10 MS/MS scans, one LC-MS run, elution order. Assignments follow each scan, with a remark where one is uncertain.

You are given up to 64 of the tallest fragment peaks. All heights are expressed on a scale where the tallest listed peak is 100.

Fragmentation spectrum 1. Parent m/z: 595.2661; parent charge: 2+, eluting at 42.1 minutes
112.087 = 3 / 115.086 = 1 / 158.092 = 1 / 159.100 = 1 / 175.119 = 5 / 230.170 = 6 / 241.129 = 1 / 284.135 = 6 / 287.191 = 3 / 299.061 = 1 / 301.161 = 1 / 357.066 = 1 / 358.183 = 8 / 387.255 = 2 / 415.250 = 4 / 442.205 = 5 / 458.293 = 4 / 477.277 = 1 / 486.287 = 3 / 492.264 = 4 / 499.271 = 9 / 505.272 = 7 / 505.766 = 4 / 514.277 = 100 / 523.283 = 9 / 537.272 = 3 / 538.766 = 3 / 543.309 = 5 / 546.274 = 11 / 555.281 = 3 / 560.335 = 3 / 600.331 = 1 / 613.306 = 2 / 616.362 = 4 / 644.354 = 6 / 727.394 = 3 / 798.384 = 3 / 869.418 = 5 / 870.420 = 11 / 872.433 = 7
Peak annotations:
112.09  imm. R-NH3
158.09  y1-NH3
175.12  y1
230.17  whole tag
287.19  b1
301.16  y3-H3PO4
387.26  a2
415.25  b2
458.29  a3
486.29  b3
543.31  b4
546.27  precursor-H3PO4^2
616.36  a5
644.35  b5
727.39  b6-CH4SO
ID: (+229.16)-GQAGTM(+15.99)GS(+79.97)R
Estimated confidence: high, 98%
Molecular formula: C40[13C]4H78N14[15N]O19PS
Monoisotopic mass: 1188.5161 Da
Share of listed intensity explained: 23%
Precursor neutral mass: 1188.518 Da

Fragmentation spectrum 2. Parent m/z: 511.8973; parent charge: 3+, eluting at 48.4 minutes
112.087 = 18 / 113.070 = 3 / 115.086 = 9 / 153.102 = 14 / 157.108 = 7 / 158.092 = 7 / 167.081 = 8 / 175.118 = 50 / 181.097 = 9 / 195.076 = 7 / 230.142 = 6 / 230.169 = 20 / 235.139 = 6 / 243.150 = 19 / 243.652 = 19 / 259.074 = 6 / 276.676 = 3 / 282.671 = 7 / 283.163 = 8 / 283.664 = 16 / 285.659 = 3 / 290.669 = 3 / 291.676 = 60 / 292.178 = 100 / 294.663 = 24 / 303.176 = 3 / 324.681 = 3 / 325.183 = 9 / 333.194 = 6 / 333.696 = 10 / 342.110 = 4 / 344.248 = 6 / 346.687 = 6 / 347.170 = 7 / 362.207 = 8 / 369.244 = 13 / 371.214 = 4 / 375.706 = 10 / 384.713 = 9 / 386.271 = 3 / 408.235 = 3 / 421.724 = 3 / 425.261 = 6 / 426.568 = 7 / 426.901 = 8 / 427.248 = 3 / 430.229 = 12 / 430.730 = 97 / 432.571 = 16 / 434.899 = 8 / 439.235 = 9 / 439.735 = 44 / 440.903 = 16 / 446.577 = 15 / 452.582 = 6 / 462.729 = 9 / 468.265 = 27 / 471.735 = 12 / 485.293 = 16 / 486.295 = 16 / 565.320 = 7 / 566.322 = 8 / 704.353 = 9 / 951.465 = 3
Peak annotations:
112.09  imm. R-NH3
157.11  y1-H2O
158.09  y1-NH3
175.12  y1
230.14  y3^2
230.17  whole tag
276.68  b3-H3PO4^2
285.66  y4-H2O^2
294.66  y4^2
303.18  y2
386.27  b1
ID: (+229.16)-RPS(+79.97)T(+79.97)DERQR
Estimated confidence: fairly high, 90%
Molecular formula: C52[13C]4H99N20[15N]O25P2
Monoisotopic mass: 1532.6701 Da
Share of listed intensity explained: 16%
Precursor neutral mass: 1532.670 Da

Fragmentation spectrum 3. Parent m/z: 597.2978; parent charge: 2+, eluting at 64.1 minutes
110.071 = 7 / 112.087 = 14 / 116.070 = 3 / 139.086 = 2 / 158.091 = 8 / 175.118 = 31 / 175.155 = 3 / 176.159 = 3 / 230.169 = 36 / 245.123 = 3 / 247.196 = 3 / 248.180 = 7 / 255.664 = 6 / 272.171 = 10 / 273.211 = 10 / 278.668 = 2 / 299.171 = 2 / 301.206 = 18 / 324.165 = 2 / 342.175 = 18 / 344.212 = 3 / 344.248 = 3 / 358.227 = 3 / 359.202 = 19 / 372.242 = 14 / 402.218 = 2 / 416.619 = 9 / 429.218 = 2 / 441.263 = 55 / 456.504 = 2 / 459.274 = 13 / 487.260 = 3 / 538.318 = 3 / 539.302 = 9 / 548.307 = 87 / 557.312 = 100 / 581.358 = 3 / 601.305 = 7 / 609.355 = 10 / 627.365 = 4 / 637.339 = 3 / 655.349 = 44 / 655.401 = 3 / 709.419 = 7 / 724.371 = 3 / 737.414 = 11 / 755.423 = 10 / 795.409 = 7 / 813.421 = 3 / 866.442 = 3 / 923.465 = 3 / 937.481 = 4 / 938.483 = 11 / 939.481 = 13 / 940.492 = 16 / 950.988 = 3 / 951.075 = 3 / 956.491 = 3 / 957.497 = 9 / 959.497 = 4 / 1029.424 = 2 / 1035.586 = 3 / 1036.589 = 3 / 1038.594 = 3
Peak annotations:
112.09  imm. R-NH3
158.09  y1-NH3
175.12  y1
230.17  whole tag
245.12  y2-NH3
273.21  a1
301.21  b1
342.18  y3-NH3
344.25  a2
359.20  y3
372.24  b2
441.26  b3-H3PO4
487.26  y4
538.32  b4-H3PO4
548.31  precursor-H3PO4^2
609.36  b5-H3PO4
637.34  y6-H2O
655.35  y6
724.37  y7-H3PO4
737.41  b6-H3PO4
795.41  y8-H3PO4
ID: (+229.16)-AAS(+79.97)PAQPSR
Estimated confidence: high, 99%
Molecular formula: C44[13C]4H82N14[15N]O18P
Monoisotopic mass: 1192.5804 Da
Share of listed intensity explained: 56%
Precursor neutral mass: 1192.581 Da

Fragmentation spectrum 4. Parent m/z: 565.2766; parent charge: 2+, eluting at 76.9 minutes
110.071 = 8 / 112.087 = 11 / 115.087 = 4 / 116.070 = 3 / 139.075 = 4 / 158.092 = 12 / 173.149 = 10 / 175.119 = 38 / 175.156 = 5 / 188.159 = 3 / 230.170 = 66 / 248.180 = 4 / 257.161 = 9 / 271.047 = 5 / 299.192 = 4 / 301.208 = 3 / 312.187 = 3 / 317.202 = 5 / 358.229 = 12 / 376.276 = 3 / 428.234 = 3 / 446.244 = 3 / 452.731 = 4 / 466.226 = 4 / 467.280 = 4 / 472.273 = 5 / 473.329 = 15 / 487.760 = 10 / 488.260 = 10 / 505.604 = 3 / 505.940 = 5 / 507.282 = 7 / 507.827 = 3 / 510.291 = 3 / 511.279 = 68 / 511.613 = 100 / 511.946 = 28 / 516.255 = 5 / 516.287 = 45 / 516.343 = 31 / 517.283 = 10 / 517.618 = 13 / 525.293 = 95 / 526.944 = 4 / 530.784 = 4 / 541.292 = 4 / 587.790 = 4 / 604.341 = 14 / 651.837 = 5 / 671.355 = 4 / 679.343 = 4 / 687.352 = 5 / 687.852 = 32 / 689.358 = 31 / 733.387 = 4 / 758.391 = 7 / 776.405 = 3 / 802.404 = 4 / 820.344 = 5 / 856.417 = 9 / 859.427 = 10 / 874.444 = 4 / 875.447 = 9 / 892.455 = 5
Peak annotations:
112.09  imm. R-NH3
158.09  y1-NH3
175.12  y1
230.17  whole tag
257.16  y2-NH3
317.20  b1
428.23  b2-H2O
446.24  b2
516.29  precursor-H3PO4^2
517.28  b3
671.36  b5-H3PO4
758.39  b6-H3PO4
ID: (+229.16)-SEAAT(+79.97)SVR
Estimated confidence: low, 50%
Also possible: (+229.16)-SEAATS(+79.97)VR [very low, 35%]; (+229.16)-S(+79.97)EAATSVR [very low, 10%]
These differ only in where the modification sits.
Precursor neutral mass: 1128.539 Da

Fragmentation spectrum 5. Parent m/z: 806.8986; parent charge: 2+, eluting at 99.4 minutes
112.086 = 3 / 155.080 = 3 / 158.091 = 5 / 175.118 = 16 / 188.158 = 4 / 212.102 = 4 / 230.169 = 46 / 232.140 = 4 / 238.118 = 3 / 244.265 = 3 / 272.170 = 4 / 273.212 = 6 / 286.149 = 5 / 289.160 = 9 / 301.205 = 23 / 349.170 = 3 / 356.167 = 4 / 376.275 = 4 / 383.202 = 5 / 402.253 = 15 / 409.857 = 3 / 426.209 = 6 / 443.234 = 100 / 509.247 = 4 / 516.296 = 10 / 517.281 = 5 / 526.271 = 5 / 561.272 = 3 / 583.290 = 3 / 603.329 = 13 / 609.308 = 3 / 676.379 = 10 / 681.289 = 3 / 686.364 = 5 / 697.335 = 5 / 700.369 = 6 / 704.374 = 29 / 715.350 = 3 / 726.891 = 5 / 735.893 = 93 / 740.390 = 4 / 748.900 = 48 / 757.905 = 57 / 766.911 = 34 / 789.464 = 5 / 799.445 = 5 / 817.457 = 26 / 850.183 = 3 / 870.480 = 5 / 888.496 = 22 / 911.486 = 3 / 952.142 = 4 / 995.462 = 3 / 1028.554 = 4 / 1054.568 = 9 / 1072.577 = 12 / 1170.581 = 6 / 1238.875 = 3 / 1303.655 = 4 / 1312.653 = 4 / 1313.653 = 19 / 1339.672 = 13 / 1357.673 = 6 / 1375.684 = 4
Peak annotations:
112.09  imm. R-NH3
155.08  int. PG
158.09  y1-NH3
175.12  y1
212.10  int. PGG
230.17  whole tag
232.14  y2
273.21  a1
289.16  y3
301.21  b1
402.25  b2
426.21  y5-NH3
443.23  y5
516.30  b3
526.27  y6-H3PO4
603.33  b4
676.38  a5
686.36  b5-H2O
704.37  b5
757.91  precursor-H3PO4^2
789.46  a6
799.45  b6-H2O
817.46  b6
870.48  b7-H2O
888.50  b7
1072.58  b9-H3PO4
ID: (+229.16)-ATNSTIATT(+79.97)PGGGR
Estimated confidence: high, 98%
Molecular formula: C60[13C]4H111N19[15N]O26P
Monoisotopic mass: 1611.7821 Da
Share of listed intensity explained: 56%
Precursor neutral mass: 1611.783 Da

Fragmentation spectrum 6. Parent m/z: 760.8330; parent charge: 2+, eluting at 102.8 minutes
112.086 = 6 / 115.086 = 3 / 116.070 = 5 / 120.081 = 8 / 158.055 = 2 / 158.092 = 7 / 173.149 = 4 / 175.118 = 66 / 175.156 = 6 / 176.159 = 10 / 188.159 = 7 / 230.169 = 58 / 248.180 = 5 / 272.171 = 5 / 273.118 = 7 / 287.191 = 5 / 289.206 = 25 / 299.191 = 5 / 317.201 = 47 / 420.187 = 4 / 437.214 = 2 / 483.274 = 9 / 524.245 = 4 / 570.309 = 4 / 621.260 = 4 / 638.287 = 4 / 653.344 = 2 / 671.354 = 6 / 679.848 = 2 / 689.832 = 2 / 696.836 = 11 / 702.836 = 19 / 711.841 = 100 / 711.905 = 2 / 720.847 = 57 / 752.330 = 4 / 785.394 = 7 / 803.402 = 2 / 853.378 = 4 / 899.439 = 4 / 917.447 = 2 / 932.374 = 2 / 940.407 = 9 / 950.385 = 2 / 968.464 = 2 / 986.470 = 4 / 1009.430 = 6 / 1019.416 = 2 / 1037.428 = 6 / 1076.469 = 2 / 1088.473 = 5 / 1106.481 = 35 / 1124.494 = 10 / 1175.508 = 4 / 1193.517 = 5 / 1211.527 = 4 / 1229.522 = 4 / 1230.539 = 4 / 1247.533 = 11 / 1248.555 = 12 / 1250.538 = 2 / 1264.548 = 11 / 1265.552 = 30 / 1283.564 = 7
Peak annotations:
112.09  imm. R-NH3
120.08  imm. F
158.09  y1-NH3
175.12  y1
230.17  whole tag
273.12  y2-NH3
289.21  a1
317.20  b1
420.19  y3-NH3
437.21  y3
483.27  b3-H3PO4
524.25  y4
570.31  b4-H3PO4
621.26  y5-NH3
638.29  y5
671.35  b5-H3PO4
711.84  precursor-H3PO4^2
752.33  y6
785.39  b6-H3PO4
853.38  y7
899.44  b7-H3PO4
940.41  y8
986.47  b8-H3PO4
1009.43  y9-H3PO4
1106.48  y10-H3PO4
1248.56  b10-H3PO4
ID: (+229.16)-SPS(+79.97)STNNSFDR
Estimated confidence: fairly high, 90%
Also possible: (+229.16)-S(+79.97)PSSTNNSFDR [very low, 5%]
These differ only in where the modification sits.
Molecular formula: C56[13C]4H95N17[15N]O26P
Monoisotopic mass: 1519.6507 Da
Share of listed intensity explained: 62%
Precursor neutral mass: 1519.651 Da

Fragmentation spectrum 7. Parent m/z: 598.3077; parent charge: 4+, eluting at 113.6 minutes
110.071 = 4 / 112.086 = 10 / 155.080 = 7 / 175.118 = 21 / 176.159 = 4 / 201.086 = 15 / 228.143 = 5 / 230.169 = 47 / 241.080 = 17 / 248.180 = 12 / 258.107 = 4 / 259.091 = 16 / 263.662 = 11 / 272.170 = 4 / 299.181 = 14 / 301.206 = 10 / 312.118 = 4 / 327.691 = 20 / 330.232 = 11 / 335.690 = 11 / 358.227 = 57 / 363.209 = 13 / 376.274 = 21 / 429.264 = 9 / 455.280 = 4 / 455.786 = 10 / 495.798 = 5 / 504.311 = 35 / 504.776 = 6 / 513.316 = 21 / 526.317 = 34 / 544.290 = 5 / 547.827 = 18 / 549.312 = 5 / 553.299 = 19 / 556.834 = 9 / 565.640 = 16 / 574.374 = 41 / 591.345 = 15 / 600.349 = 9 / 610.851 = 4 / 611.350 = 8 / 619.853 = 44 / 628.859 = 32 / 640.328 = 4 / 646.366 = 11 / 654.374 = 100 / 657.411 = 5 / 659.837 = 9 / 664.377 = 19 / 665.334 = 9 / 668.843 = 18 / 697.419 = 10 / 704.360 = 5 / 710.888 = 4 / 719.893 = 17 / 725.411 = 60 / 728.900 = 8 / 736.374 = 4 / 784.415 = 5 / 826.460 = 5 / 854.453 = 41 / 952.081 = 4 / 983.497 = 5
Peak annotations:
112.09  imm. R-NH3
201.09  int. AE
230.17  whole tag
241.08  int. EE-H2O
258.11  int. GAE
259.09  int. EE
330.23  a1
358.23  b1
376.27  y1
455.28  b2
455.79  y6-H3PO4^2
504.31  y7-H3PO4^2
504.78  y6^2
526.32  b3
544.29  y7-H2O^2
547.83  y8-H3PO4^2
553.30  y7^2
574.37  y3
591.35  y9-H3PO4^2
619.85  y10-H3PO4^2
640.33  y9^2
654.37  b5
657.41  y4-H3PO4
659.84  y10-H2O^2
668.84  y10^2
697.42  a6
704.36  y11^2
719.89  y12-H3PO4^2
725.41  b6
784.42  y13-H3PO4^2
826.46  a7
854.45  b7
983.50  b8
ID: (+229.16)-QPAAGAEEAGSSPPRT(+79.97)PTK(+229.16)
Estimated confidence: high, 98%
Molecular formula: C93[13C]8H167N26[15N]2O36P
Monoisotopic mass: 2389.2044 Da
Share of listed intensity explained: 69%
Precursor neutral mass: 2389.202 Da

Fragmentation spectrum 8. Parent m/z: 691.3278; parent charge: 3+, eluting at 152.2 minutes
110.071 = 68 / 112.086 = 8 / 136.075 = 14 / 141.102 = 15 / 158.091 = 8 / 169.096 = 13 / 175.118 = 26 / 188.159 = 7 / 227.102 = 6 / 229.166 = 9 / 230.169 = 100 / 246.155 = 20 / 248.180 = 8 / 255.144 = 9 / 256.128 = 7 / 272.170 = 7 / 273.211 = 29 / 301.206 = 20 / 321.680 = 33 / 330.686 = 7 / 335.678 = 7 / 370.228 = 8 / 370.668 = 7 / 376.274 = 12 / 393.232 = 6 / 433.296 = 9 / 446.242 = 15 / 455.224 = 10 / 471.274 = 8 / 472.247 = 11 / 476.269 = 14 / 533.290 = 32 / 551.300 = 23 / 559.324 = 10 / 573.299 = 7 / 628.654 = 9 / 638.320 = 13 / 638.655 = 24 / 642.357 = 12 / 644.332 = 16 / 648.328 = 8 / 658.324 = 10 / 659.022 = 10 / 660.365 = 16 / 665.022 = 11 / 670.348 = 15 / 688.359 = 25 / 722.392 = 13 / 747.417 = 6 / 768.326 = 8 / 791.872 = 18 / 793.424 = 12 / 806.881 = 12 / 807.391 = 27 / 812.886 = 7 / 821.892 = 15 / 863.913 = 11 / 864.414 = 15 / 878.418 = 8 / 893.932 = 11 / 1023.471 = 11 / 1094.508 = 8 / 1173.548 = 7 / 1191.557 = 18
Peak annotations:
110.07  imm. H
112.09  imm. R-NH3
136.08  imm. Y
158.09  y1-NH3
175.12  y1
230.17  whole tag
246.16  y2
256.13  int. PAS
335.68  b4-H3PO4^2
393.23  b1
455.22  y4-NH3
472.25  y4
476.27  b2-H3PO4
533.29  b3-H3PO4
573.30  y5
644.33  y6
670.35  b4-H3PO4
768.33  b4
807.39  y7
1023.47  y9
1094.51  y10
1173.55  y11-H2O
1191.56  y11
ID: (+229.16)-YT(+79.97)GHIPASEYATPEAR
Estimated confidence: high, 99%
Molecular formula: C86[13C]4H136N22[15N]O31P
Monoisotopic mass: 2070.9615 Da
Share of listed intensity explained: 46%
Precursor neutral mass: 2070.962 Da

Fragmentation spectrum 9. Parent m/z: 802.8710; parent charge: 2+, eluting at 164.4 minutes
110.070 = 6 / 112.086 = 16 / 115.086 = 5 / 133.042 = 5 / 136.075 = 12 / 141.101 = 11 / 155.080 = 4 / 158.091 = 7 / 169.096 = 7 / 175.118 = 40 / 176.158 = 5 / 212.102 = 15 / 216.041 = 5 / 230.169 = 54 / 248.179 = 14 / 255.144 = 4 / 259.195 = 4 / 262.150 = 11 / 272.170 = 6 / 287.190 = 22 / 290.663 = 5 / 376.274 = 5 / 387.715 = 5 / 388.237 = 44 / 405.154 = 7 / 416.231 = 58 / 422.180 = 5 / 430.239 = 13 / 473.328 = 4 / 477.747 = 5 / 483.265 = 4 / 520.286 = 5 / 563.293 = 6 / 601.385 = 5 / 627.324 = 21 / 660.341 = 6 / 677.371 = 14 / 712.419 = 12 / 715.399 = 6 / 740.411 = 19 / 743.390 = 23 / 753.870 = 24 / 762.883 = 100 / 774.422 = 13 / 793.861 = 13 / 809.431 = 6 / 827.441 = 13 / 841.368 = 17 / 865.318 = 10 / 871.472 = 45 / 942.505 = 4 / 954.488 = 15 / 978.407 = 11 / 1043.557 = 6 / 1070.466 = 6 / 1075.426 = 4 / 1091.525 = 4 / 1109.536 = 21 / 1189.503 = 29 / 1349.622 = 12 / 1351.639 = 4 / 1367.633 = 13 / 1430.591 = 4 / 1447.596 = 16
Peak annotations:
112.09  imm. R-NH3
133.04  imm. C(cam)
136.08  imm. Y
158.09  y1-NH3
175.12  y1
212.10  int. PN
216.04  imm. Y(ph)
230.17  whole tag
259.20  a1
262.15  y2
287.19  b1
388.24  a2
405.15  y3-NH3
416.23  b2
422.18  y3
627.32  b4
712.42  a5
740.41  b5
793.86  precursor-H2O^2
809.43  b6-H2O
827.44  b6
865.32  y6
978.41  y7
1070.47  b7
1075.43  y8-NH3
1189.50  y9
ID: (+229.16)-GEPNISY(+79.97)IC(+57.02)SR
Estimated confidence: high, 98%
Molecular formula: C62[13C]4H107N17[15N]O24PS
Monoisotopic mass: 1603.7268 Da
Share of listed intensity explained: 49%
Precursor neutral mass: 1603.727 Da

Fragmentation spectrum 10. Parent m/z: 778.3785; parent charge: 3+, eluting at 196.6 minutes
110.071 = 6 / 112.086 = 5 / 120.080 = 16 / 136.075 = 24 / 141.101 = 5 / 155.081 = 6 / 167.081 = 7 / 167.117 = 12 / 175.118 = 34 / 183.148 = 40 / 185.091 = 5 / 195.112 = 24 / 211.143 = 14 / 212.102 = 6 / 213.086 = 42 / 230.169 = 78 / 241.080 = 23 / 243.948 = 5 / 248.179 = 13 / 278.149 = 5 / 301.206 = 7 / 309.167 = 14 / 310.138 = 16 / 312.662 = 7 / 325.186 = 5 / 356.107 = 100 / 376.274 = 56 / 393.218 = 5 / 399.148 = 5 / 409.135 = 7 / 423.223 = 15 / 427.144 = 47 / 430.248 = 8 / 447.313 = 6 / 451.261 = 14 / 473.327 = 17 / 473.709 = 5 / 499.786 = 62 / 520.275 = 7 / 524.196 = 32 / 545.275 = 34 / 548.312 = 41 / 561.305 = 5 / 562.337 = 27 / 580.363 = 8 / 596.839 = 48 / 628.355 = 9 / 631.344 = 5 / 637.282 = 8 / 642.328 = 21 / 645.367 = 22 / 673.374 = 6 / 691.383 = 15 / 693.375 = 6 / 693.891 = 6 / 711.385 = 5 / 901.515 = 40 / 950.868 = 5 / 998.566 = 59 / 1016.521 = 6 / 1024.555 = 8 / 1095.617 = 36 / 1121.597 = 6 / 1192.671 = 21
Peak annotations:
167.12  int. PP-CO
183.15  int. PL-CO
185.09  int. PD-CO
195.11  int. PP
211.14  int. PL
213.09  int. PD
230.17  whole tag
241.08  b2-H3PO4
310.14  int. PDP
356.11  b3-H3PO4
376.27  y1
423.22  int. PLPD
427.14  b4-H3PO4
451.26  y6^2
499.79  y7^2
520.28  int. PLPDP
524.20  b5-H3PO4
548.31  y8^2
562.34  y3
596.84  y9^2
631.34  int. PPPPLE
637.28  b6-H3PO4
645.37  y10^2
673.37  y4-H2O
691.38  y4
693.89  y11^2
901.52  y6
998.57  y7
1095.62  y8
1192.67  y9
ID: (+42.01)-S(+79.97)EDAPLPDPPPPPPLEGEK(+229.16)
Estimated confidence: high, 99%
Molecular formula: C99[13C]4H159N21[15N]O37P
Monoisotopic mass: 2332.1079 Da
Share of listed intensity explained: 73%
Precursor neutral mass: 2332.114 Da

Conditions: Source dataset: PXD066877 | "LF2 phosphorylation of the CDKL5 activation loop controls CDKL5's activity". Taxonomy: Chlamydomonas reinhardtii. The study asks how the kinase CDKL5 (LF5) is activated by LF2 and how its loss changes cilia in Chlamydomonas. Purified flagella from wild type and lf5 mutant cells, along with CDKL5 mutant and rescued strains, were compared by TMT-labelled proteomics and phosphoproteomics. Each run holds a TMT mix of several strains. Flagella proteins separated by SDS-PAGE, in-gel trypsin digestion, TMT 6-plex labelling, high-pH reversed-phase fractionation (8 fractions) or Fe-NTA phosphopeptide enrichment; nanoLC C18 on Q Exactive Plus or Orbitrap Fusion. Recorded for this sample: method: TMT 6-plex, Q Exactive Plus. Cleavage enzyme: trypsin. MS/MS fragmentation: HCD.